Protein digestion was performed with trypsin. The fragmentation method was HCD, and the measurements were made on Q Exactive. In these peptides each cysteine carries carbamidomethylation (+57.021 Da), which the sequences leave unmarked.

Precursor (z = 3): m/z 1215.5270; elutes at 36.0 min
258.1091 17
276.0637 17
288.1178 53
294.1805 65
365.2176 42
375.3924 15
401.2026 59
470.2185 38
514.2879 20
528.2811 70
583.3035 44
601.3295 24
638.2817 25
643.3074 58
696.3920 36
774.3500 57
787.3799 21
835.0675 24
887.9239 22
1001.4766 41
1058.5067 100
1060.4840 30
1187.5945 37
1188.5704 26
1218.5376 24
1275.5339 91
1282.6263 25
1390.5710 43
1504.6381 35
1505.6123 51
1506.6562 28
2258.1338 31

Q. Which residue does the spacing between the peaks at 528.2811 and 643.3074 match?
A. The step is 115.0263; aspartate (D) has residue mass 115.0269 and matches it.

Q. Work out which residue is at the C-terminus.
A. Lysine, K.

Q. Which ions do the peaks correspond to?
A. 294.18 -> y2 | 365.22 -> y3 | 528.28 -> y4 | 643.31 -> y5 | 774.35 -> y6 | 1001.48 -> y9 | 1058.51 -> y10 | 1218.54 -> y11 | 1275.53 -> y12 | 638.28 -> y12++ | 1390.57 -> y13 | 1504.64 -> y14 | 288.12 -> b3 | 401.20 -> b4 | 514.29 -> b5 | 601.33 -> b6 | 1187.59 -> b11 | 583.30 -> b6-H2O | 696.39 -> b7-H2O | 258.11 -> internal EQ | 276.06 -> internal DC

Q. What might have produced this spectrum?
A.
- TGELISLSEQELVDCDTSYNDGCGGGLMDYAFK | 99%

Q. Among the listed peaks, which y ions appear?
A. y2, y3, y4, y5, y6, y9, y10, y11, y12, y13 and y14.

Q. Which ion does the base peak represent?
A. The m/z 1058.5067 peak is y10, meaning the last 10 residues (GGGLMDYAFK), charge 1+.

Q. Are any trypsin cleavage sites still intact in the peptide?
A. No missed cleavages.